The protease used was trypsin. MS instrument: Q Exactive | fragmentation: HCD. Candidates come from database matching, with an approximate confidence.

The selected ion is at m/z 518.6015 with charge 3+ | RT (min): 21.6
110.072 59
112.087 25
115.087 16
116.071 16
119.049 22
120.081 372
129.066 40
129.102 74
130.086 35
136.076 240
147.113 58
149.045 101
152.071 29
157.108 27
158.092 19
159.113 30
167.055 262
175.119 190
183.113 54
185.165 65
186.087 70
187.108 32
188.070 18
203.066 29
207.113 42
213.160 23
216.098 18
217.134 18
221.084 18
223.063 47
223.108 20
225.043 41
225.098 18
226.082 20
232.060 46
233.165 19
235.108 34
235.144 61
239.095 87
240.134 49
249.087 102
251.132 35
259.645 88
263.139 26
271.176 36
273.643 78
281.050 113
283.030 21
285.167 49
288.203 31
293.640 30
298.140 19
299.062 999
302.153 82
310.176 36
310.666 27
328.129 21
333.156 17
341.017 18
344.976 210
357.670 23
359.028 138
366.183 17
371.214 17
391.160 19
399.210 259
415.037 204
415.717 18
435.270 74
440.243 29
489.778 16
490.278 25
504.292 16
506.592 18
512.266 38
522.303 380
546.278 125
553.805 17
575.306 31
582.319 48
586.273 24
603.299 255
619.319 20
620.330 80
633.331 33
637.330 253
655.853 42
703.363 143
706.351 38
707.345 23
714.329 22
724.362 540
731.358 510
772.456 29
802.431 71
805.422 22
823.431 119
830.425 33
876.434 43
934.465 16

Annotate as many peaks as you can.
- 175.12: y_1
- 288.20: y_2
- 435.27: y_3
- 522.30: y_4
- 637.33: y_5
- 724.36: y_6
- 823.43: y_7
- 285.17: b_2
- 399.21: b_3
- 546.28: b_4
- 273.64: b_4^2+
- 603.30: b_5
- 302.15: b_5^2+
- 731.36: b_6
- 366.18: b_6^2+
- 830.43: b_7
- 415.72: b_7^2+
- 157.11: y_1-H2O
- 158.09: y_1-NH3
- 271.18: y_2-NH3
- 504.29: y_4-H2O
- 619.32: y_5-H2O
- 706.35: y_6-H2O
- 805.42: y_7-H2O
- 934.47: y_8-NH3
- 586.27: b_5-NH3
- 293.64: b_5-NH3^2+
- 714.33: b_6-NH3
- 357.67: b_6-NH3^2+
- 371.21: a_3
- 575.31: a_5
- 703.36: a_6
- 802.43: a_7
- 159.11: int. VS-CO
- 186.09: int. GQ
- 187.11: int. VS
- 203.07: int. SN(deam)
- 207.11: int. SF-CO
- 235.11: int. SF
- 333.16: int. FGQ
- 112.09: immonium R-NH3
- 120.08: immonium F

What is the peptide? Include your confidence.
RQNFGQVSN(deam)SFIR
Confidence: 99%

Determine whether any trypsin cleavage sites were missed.
Yes, 1: after R1.

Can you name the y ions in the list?
y1, y2, y3, y4, y5, y6 and y7.